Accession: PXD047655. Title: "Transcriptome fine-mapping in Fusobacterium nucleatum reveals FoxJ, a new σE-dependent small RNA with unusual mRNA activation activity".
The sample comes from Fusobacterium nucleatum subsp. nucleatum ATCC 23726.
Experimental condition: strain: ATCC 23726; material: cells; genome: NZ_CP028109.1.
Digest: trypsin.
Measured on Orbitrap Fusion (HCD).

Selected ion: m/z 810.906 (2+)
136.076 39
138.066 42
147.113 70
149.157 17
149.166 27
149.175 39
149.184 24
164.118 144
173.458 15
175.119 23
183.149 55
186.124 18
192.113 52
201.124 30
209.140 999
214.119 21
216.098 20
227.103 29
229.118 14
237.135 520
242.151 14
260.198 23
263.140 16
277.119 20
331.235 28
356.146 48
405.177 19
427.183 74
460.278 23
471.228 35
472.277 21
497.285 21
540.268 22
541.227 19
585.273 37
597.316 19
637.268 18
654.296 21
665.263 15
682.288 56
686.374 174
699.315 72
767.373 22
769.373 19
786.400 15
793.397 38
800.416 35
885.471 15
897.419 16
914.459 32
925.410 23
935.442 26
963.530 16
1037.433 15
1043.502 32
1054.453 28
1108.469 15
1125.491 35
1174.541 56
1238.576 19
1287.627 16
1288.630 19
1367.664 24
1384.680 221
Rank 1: HVPLMENNPEEAIK
How sure: high
Other contenders: none
Modifications: none | Formula: C70H113N19O23S | Explained intensity: 70% | Protein match: Polysaccharide biosynthesis protein (cap5D, D5RFH5) | Protein positions: 366-379 | Neutral mass: 1619.797 Da | Stretches of unproven order: H1-V2, P9-E10
Peak labels: 147.113 -> y1, 209.140 -> a2, 227.103 -> internal PE, 237.135 -> b2, 260.198 -> y2, 331.235 -> y3, 356.146 -> internal PEE, 427.183 -> internal PEEA, 460.278 -> y4, 471.228 -> internal PLME, 540.268 -> internal PEEAI, 585.273 -> internal PLMEN, 686.374 -> y6, 699.315 -> internal PLMENN, 800.416 -> y7, 914.459 -> y8, 935.442 -> b8, 1043.502 -> y9, 1174.541 -> y10, 1287.627 -> y11, 1288.630 -> y11 iso1, 1367.664 -> y12-NH3, 1384.680 -> y12